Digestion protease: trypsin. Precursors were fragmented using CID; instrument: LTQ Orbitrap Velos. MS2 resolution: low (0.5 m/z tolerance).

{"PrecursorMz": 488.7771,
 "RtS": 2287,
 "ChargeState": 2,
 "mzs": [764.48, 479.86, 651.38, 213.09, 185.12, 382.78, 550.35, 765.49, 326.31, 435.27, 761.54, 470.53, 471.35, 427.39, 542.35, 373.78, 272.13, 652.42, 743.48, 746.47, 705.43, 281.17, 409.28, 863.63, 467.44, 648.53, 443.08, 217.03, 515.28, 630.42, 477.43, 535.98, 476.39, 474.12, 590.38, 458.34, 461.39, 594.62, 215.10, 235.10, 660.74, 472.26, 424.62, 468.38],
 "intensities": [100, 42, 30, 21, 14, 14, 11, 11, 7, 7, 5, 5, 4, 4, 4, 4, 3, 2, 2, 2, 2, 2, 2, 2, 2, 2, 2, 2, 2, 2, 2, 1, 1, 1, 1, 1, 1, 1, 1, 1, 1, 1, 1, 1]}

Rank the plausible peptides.
- LVLTDYPR (confidence 99%)

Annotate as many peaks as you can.
- 185.12: a2
- 213.09: b2
- 272.13: y2
- 326.31: b3
- 373.78: y6-H2O(2+)
- 382.78: y6(2+)
- 409.28: b4-H2O
- 427.39: b4
- 435.27: y3
- 479.86: p-H2O(2+)
- 542.35: b5
- 550.35: y4
- 651.38: y5
- 652.42: y5+i
- 705.43: b6
- 746.47: y6-H2O
- 764.48: y6
- 765.49: y6+i